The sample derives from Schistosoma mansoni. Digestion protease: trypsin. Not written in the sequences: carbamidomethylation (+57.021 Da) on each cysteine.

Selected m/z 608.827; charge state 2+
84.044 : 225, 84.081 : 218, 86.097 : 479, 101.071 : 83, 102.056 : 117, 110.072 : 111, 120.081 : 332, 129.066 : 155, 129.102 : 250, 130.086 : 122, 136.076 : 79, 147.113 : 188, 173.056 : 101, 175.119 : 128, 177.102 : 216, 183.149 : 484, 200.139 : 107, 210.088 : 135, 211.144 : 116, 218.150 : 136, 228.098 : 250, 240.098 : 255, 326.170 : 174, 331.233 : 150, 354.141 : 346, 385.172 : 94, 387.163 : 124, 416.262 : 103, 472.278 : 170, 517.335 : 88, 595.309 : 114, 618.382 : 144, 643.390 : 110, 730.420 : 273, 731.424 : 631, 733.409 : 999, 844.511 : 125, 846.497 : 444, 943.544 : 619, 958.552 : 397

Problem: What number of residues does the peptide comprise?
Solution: It contains 12 residues.

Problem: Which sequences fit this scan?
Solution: {"DGTPIDTSVLAK": "very strong"}

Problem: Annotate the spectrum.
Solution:
- 84.081: immonium K-NH3
- 86.097: immonium L/I
- 129.102: y1-H2O
- 130.086: y1-NH3
- 147.113: y1
- 173.056: b2
- 200.139: y2-H2O
- 218.150: y2
- 326.170: internal PID
- 331.233: y3
- 472.278: y9^2
- 517.335: y5
- 618.382: y6
- 733.409: y7
- 846.497: y8
- 943.544: y9

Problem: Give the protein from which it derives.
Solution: Basement membrane-specific heparan sulfate proteoglycan core protein (A0A5K4F322), residues 3681 to 3692 (shared; other genes: 1).

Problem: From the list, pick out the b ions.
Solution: b2.

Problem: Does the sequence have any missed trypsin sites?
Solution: No missed sites.